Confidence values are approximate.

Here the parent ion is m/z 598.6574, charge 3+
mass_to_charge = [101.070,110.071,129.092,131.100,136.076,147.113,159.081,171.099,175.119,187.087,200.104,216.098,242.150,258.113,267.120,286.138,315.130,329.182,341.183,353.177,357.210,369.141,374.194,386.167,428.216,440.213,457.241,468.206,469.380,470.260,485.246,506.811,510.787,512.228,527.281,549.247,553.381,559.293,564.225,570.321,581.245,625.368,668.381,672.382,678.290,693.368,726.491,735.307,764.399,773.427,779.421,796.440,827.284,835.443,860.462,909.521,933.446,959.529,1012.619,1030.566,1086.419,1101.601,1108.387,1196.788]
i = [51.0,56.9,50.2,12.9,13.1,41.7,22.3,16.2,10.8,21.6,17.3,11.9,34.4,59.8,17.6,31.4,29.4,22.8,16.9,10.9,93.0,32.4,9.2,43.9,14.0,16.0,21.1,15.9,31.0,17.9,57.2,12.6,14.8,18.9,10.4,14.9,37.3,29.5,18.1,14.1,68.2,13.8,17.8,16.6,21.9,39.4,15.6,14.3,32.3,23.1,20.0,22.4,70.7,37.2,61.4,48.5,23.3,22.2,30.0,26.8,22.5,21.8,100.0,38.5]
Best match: KDGAAIHAAVSTIAQNAR [good]
Precursor neutral mass: 1792.950 Da
Residues whose order the peaks leave open: K1-H7, A14-A17
Labelled peaks: 101.070 (Imm-Q), 110.071 (Imm-H), 175.119 (y(1)), 200.104 (internal-GAA), 242.150 (internal-AAV), 315.130 (internal-DGAA), 329.182 (internal-AAVS), 374.194 (b(8)-NH3 2+), 559.293 (y(5)), 672.382 (y(6)), 693.368 (b(7)), 764.399 (b(8)), 773.427 (y(7)), 835.443 (b(9)), 860.462 (y(8)), 959.529 (y(9)), 1030.566 (y(10)), 1101.601 (y(11))

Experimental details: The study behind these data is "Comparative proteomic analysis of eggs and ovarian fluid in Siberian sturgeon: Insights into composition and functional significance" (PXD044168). This one is from Acipenser baerii. The proteins underwent trypsin digestion. The spectra were recorded on Orbitrap Exploris 480.